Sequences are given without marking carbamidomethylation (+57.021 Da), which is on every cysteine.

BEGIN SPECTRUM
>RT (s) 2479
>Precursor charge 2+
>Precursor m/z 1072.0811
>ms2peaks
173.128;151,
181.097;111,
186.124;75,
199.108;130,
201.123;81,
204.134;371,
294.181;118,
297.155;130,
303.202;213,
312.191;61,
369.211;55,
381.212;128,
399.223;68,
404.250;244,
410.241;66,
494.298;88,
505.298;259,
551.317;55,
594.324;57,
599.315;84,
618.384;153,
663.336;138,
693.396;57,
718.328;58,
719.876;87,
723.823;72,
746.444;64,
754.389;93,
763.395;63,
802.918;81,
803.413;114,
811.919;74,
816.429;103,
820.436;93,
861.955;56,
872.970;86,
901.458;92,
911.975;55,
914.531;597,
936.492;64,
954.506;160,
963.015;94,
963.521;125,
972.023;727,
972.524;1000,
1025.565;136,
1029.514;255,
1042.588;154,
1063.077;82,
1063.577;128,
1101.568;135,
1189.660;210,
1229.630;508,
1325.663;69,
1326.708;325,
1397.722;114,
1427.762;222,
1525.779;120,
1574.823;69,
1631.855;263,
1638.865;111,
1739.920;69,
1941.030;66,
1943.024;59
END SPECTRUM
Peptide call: SLPTLGFTHFQPAQLTTVGK
Est. probability: 99%
Alternative assignments: nothing close
Monoisotopic mass: 2142.1473 Da
Error: +0.1 ppm
Backbone bonds with an ion: 14 of 19
Source protein: Adenylosuccinate lyase (ADSL, P30566)
Species: Homo sapiens
Measured neutral mass: 2142.148 Da
Annotated peaks: 972.524 y18^2+i, 972.023 y18^2, 914.531 y9, 1229.630 b11, 204.134 y2, 1631.855 y15, 505.298 y5, 404.250 y4, 1427.762 y13, 303.202 y3, 1189.660 y11, 954.506 b9, 1042.588 y10, 618.384 y6, 173.128 a2, 1025.565 y10-17, 1101.568 b10, 297.155 int(QPA), 199.108 int(PT), 1063.577 precursor-17^2, 381.212 b4-18, 963.521 y18-17^2, 1525.779 b14, 294.181 int(LPT-18), 1397.722 b13, 181.097 int(PT-18), 1638.865 b15, 816.429 y15^2, 963.015 y18-18^2, 754.389 b14-18^2, 494.298 b5-18, 872.970 y16^2, 1063.077 precursor-18^2, 201.123 b2, 186.124 y2-18, 1574.823 y14, 1739.920 b16, 399.223 b4, 410.241 int(PAQL), 746.444 y7, 936.492 b9-18, 763.395 b14^2, 312.191 int(LPT), 1943.024 y18, 861.955 b16-17^2, 369.211 int(PTLG), 551.317 b6-18, 911.975 b17-18^2

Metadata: Species sampled: Homo sapiens. Experimental condition: run type: fraction series; strain: Hep3B; material: cells; health: hepatocellular carcinoma; method: Q Exactive, data-dependent LC-MS/MS; fraction: fraction 19. The fragmentation method was HCD.